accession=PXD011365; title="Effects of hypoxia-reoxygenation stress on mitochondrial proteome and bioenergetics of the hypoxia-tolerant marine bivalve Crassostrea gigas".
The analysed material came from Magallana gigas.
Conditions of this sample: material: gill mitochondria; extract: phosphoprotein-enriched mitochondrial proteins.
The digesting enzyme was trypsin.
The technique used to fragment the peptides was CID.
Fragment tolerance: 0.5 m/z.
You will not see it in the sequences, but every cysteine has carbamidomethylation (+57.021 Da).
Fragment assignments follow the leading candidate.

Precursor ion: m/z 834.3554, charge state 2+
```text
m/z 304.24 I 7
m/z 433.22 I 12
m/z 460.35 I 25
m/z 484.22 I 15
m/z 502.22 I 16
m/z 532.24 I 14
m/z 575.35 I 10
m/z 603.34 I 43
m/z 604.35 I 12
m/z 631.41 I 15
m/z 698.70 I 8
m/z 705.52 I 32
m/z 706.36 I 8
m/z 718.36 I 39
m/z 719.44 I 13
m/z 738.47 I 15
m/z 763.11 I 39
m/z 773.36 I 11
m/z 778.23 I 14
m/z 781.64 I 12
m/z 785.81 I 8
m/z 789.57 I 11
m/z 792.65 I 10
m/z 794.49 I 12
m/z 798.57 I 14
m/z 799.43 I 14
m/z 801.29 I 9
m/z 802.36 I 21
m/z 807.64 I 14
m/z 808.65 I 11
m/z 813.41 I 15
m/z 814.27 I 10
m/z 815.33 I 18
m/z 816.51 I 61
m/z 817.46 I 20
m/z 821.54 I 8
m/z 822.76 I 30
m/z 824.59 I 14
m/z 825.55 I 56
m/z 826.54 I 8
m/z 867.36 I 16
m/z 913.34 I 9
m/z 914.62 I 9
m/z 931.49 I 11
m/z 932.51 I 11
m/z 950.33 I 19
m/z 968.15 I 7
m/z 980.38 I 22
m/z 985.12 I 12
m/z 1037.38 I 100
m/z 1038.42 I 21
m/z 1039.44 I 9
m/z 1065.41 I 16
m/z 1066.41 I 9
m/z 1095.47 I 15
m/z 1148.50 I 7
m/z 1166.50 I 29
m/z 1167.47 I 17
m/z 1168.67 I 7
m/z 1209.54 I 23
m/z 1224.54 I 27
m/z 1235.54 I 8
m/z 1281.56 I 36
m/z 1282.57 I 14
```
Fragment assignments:
| m/z | ion |
|---|---|
| 304.24 | y2 |
| 433.22 | y3 |
| 484.22 | b4-H2O |
| 502.22 | b4 |
| 532.24 | y4 |
| 603.34 | y5 |
| 604.35 | y5 iso1 |
| 705.52 | y12^2+ |
| 718.36 | y6 |
| 719.44 | y6 iso1 |
| 763.11 | y13^2+ |
| 815.33 | y7-H2O |
| 825.55 | prec-H2O^2+ |
| 950.33 | b8 |
| 980.38 | y8 |
| 1037.38 | y9 |
| 1038.42 | y9 iso1 |
| 1065.41 | b9 |
| 1066.41 | b9 iso1 |
| 1148.50 | y10-H2O |
| 1166.50 | y10 |
| 1167.47 | y10 iso1 |
| 1235.54 | b11 |
| 1281.56 | y11 |
| 1282.57 | y11 iso1 |
Suggested sequence: (+42.01)-TDKDEGFDDAVEER (confident, 99%)
PTMs: acetylation on the N-terminus
Formula: C68H102N18O31
Calculated mass: 1666.6958 Da
Matched intensity: 52%
Observed mass: 1666.696 Da